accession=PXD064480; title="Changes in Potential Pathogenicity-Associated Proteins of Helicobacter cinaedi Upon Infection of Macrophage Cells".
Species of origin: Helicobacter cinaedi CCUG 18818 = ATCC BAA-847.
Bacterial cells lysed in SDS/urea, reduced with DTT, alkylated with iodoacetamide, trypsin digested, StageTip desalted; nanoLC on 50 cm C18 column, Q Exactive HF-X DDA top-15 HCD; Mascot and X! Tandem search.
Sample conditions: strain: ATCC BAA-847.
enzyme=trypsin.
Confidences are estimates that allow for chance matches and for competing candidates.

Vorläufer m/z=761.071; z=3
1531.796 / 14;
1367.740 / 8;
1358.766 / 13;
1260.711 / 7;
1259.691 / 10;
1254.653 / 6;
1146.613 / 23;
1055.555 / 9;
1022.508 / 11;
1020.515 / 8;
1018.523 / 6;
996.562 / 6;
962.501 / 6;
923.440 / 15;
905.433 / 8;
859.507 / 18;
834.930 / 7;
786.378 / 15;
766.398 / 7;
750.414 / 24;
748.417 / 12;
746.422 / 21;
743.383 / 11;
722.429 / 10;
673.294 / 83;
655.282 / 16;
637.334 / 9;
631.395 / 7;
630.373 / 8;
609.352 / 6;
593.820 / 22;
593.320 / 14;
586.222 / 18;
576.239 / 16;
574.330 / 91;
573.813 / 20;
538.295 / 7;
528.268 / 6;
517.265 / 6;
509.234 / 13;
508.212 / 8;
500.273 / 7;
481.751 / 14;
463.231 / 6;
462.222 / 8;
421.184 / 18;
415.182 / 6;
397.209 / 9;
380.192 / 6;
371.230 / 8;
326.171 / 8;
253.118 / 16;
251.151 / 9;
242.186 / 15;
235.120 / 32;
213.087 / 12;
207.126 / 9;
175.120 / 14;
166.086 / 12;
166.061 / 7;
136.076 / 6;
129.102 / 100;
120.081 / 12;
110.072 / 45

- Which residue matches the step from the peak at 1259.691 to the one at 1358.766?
  The difference is 99.075, which corresponds to valine (V), residue mass 99.068.

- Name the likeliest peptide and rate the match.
  LKEEIHPDIAIVHIPHGESF
P(correct): 99%

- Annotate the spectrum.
  166.086 is y1+, 253.118 is y2+, 576.239 is y5+, 673.294 is y6+, 786.378 is y7+, 923.440 is y8+, 462.222 is y8++, 1022.508 is y9+, 1531.796 is y14+, 766.398 is y14++, 834.930 is y15++, 1020.515 is y18++, 242.186 is b2+, 371.230 is b3+, 500.273 is b4+, 750.414 is b6+, 962.501 is b8+, 481.751 is b8++, 538.295 is b9++, 1146.613 is b10+, 573.813 is b10++, 1259.691 is b11+, 1358.766 is b12+, 748.417 is b13++, 655.282 is y6-H2O+, 905.433 is y8-H2O+, 213.087 is int(PD), 235.120 is int(HP), 251.151 is int(IH), 326.171 is int(PDI), 380.192 is int(EIH), 397.209 is int(PDIA), 421.184 is int(PHGE), 463.231 is int(IHPD), 508.212 is int(PHGES), 509.234 is int(EEIH), 110.072 is imm. H, 120.081 is imm. F

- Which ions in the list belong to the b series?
  b2, b3, b4, b6, b8, b9, b10, b11, b12 and b13.

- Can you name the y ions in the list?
  y1, y2, y5, y6, y7, y8, y9, y14, y15 and y18.